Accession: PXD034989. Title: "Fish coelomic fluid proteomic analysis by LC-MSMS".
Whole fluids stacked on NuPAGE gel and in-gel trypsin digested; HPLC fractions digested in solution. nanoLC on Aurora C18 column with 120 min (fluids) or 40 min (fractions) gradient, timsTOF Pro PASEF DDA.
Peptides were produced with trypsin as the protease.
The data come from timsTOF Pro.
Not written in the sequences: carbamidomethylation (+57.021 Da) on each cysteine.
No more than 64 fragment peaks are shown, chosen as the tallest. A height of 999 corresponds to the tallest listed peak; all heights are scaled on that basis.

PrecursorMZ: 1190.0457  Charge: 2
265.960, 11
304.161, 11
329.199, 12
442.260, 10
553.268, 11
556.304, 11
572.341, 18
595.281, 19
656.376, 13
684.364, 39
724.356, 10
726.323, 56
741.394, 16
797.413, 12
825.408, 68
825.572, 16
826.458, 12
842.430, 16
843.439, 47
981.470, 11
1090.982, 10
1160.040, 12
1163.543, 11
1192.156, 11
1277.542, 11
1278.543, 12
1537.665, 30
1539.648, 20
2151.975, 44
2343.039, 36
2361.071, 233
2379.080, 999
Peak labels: y2 = 304.161; b4 = 442.260; b5 = 556.304; y4 = 595.281; b6 = 684.364; b7-NH3 = 724.356; y5 = 726.323; b7 = 741.394; y6 = 825.408; b8 = 842.430; y10 = 1277.542; y10 isotope = 1278.543; y12 = 1537.665; y18 = 2151.975; precursor = 2379.080
Call: INTLNQGTPYDYSSVMQYER
ID confidence: 0.99
Modified residues: none
Bond coverage: 11 of 19